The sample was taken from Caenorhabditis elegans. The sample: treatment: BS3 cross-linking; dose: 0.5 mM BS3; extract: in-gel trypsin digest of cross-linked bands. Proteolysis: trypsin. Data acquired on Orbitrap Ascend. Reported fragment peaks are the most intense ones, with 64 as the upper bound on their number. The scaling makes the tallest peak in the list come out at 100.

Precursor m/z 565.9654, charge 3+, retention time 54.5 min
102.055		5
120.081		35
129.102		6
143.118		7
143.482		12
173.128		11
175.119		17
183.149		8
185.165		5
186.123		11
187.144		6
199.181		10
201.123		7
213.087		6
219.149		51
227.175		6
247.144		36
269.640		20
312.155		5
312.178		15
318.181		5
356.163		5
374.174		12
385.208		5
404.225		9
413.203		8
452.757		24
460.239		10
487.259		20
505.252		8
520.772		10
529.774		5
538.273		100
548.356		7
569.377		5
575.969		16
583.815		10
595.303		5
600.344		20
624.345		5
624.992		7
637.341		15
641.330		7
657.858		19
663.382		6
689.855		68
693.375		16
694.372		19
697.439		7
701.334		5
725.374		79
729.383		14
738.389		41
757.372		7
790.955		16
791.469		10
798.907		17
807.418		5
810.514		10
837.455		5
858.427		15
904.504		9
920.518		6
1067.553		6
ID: VFAPDVM(+15.99)EKDFLLR
Confidence in the match: almost certain
PTMs: oxidation on M7; Molecular formula: C78H122N18O22S; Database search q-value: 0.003; Taxon: Caenorhabditis elegans; Specificity: one end was not made by the enzyme; Stretches of unproven order: E8-K9, F11-L13
Marked peaks: {"102.055": "imm. E", "120.081": "imm. F", "175.119": "y1+", "219.149": "a2+", "247.144": "b2+", "312.155": "int(PDV)", "318.181": "b3+", "460.239": "y11+++", "548.356": "y4+", "583.815": "y9++", "641.330": "y10++", "657.858": "y11-CH4SO++", "663.382": "y5+", "689.855": "y11++", "693.375": "y12-CH4SO++", "725.374": "y12++", "798.907": "y13++", "920.518": "y7+", "1067.553": "y8+"}